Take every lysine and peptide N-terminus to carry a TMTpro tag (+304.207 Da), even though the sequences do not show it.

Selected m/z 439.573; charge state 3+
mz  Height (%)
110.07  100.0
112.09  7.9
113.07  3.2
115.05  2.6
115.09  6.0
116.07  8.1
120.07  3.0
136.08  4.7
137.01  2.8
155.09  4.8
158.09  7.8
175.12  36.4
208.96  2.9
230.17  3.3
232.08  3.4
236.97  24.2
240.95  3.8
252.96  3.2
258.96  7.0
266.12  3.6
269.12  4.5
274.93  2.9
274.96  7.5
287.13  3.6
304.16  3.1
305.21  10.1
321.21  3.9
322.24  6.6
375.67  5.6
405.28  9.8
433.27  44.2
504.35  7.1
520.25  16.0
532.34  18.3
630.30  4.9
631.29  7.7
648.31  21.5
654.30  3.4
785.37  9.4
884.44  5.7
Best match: QVHQCIER (confidence 0.99)
Mods: only the fixed ones
Calculated mass: 1315.6991 Da
Matched intensity: 74%
Cleavages seen: 6 of 7
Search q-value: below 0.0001
Assignments:
imm. H 110.07
imm. R-NH3 112.09
y1-NH3 158.09
y1 175.12
int. QC 232.08
int. HQ 266.12
y2-NH3 287.13
y2 304.16
intact tag 305.21
a1 405.28
b1 433.27
a2 504.35
y4 520.25
b2 532.34
y5-H2O 630.30
y5-NH3 631.29
y5 648.31
y6 785.37
y7 884.44

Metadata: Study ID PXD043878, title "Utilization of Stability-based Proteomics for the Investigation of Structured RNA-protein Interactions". The specimen is from Homo sapiens. Recorded for this sample: strain: LNCaP; material: nuclear lysate. Digestion enzyme: trypsin. The fragmentation method was HCD, and the measurements were made on Orbitrap Exploris 480.